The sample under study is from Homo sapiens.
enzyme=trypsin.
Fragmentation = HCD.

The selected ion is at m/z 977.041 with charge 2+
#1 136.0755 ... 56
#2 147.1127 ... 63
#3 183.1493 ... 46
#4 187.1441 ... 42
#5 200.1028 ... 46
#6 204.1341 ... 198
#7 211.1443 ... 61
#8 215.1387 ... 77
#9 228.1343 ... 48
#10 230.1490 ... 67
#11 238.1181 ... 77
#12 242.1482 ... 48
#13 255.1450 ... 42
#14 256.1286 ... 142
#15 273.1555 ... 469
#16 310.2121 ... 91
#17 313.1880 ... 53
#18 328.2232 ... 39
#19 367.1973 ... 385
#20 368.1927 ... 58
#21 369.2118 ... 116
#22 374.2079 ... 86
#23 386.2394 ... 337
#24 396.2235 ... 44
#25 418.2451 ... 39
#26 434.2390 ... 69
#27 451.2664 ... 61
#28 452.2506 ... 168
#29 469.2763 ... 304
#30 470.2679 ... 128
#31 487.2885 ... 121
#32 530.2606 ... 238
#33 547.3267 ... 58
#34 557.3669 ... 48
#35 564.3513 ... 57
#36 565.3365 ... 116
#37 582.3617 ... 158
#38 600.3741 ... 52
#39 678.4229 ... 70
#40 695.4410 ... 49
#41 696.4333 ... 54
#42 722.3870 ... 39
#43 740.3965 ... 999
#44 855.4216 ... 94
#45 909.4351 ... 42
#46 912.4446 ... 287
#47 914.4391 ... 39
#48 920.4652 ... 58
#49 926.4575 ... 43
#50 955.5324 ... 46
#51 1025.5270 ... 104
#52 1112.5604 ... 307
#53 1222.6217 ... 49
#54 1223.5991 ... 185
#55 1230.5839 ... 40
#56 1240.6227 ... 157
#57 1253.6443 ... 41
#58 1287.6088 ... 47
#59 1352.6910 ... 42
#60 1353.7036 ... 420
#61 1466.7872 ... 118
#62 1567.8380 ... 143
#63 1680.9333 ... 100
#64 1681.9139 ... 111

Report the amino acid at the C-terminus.
Residue: lysine (K).

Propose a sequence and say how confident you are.
1) (carb)-TKLTILQSLGDPLYYGK: fairly high

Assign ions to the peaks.
immonium Y 136.0755
y1+ 147.1127
int. PL-CO 183.1493
int. LT-CO 187.1441
y2+ 204.1341
int. PL 211.1443
int. LT 215.1387
int. LQ 242.1482
b2-H2O+ 255.1450
b2-NH3+ 256.1286
b2+ 273.1555
int. LTI-H2O 310.2121
int. LTI 328.2232
y3+ 367.1973
b3-NH3+ 369.2118
int. PLY 374.2079
b3+ 386.2394
b4-H2O+ 469.2763
b4+ 487.2885
y4+ 530.2606
b5-H2O+ 582.3617
b5+ 600.3741
b6-H2O+ 695.4410
b6-NH3+ 696.4333
y6+ 740.3965
y7+ 855.4216
y8+ 912.4446
y9+ 1025.5270
y10+ 1112.5604
y11-NH3+ 1223.5991
y11+ 1240.6227
y12+ 1353.7036
y13+ 1466.7872
y14+ 1567.8380
y15+ 1680.9333

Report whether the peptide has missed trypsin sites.
Cleavage did not occur after K2; the total is 1.

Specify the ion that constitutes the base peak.
The peak at m/z 740.3965 is y6+: the last 6 residues (PLYYGK), charge 1+.

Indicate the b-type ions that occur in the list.
b2, b3, b4 and b5.